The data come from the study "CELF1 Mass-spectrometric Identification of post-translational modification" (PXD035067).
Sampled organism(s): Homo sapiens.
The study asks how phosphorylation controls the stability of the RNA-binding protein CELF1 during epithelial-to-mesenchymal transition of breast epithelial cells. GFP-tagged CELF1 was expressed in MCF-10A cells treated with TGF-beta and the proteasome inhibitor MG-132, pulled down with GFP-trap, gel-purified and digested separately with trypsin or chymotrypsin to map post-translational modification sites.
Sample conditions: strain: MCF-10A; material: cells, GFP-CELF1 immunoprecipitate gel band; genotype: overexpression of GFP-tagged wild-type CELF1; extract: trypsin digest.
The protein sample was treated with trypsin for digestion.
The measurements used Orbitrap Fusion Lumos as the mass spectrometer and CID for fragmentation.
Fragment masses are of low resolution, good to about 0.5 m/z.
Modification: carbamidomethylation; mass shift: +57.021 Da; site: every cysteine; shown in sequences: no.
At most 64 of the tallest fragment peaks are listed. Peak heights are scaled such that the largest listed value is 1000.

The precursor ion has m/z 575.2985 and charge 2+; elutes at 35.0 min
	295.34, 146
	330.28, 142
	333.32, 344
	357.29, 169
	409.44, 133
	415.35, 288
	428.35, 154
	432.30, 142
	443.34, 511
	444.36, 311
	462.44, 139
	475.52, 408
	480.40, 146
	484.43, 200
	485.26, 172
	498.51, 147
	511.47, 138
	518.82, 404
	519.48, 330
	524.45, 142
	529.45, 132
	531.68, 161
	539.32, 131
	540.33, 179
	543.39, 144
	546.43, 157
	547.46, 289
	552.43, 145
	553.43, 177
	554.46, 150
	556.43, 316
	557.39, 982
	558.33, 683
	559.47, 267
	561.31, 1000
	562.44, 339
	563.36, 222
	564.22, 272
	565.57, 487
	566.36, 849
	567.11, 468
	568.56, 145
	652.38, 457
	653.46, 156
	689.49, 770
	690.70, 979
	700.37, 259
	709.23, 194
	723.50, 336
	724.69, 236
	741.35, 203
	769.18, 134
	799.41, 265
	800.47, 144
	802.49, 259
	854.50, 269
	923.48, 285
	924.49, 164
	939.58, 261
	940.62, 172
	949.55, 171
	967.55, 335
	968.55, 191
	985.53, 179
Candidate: EAFLQEVWK [0.95]
Chemical formula: C55H80N12O15; Calculated mass: 1148.5866 Da; Mass error: -3.6 ppm; Bonds covered: 6 of 8; Residues whose order the peaks leave open: E1-A2, W8-K9
Peak annotations:
y4 561.31
precursor-H2O(2+) 566.36
y5 689.49
b4-H2O 443.34
y7(2+) 475.52
y2 333.32
y4 13C 562.44
y3-NH3 415.35
b7-H2O 799.41
y6 802.49
b6-H2O 700.37
b8-H2O 985.53
y7 949.55
y4-H2O 543.39
b3-H2O 330.28
y3 432.30